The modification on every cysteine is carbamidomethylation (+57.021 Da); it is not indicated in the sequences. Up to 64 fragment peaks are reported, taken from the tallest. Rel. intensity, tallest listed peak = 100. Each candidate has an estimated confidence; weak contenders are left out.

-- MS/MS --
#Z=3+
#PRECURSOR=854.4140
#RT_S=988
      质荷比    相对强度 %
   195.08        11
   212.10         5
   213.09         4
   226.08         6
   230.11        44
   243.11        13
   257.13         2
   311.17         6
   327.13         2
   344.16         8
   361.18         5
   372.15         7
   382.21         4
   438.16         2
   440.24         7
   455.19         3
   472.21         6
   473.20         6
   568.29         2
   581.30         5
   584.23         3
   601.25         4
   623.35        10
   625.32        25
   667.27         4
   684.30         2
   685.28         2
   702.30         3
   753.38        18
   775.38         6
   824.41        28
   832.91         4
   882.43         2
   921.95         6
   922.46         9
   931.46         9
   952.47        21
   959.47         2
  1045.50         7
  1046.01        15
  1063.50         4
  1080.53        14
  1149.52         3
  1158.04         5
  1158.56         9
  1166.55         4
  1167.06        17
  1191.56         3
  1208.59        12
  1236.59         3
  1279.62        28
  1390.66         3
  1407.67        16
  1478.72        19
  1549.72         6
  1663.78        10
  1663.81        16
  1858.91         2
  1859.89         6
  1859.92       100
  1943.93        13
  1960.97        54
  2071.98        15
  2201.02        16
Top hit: TQNQETPVNAAQAQQQAQGQQHR (0.99)
Mass error: +2.9 ppm
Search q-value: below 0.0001
Residues the ladder does not order: T1-Q2, P7-V8, Q21-R23
Identified fragments:
y3: 440.24
y4: 568.29
y5: 625.32
y6: 753.38
y7: 824.41
y8: 952.47
y9: 1080.53
y10: 1208.59
y11: 1279.62
y12: 1407.67
y13: 1478.72
y14++: 775.38
y15: 1663.81
y17: 1859.92
y18: 1960.97
y19++: 1045.50
y21++: 1166.55
b2: 230.11
b3: 344.16
b4: 472.21
b5: 601.25
b6: 702.30
y9-NH3: 1063.50
y10-NH3: 1191.56
y12-NH3: 1390.66
y17-NH3++: 921.95
y18-NH3: 1943.93
y19-H2O: 2071.98
y20-NH3: 2201.02
y21-NH3++: 1158.04
b2-H2O: 212.10
b2-NH3: 213.09
b3-NH3: 327.13
b4-NH3: 455.19
b5-NH3: 584.23
b6-H2O: 684.30
b6-NH3: 685.28
internal QN: 243.11
internal QQ: 257.13
internal PVN: 311.17
internal NQE: 372.15
internal PVNA: 382.21
internal NQET: 473.20
internal PVNAAQ: 581.30
y19++ isotope: 1046.01

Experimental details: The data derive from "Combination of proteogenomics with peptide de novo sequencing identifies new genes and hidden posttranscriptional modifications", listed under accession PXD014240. This sample is of Sordaria macrospora origin. Recorded for this sample: strain: R19027 (wild type); genotype: wild type; genome: PRJNA391581; material: mycelium; time: 7 days; medium: BMM liquid medium; method: trypsin digestion, pH 8. The proteins were cleaved with trypsin.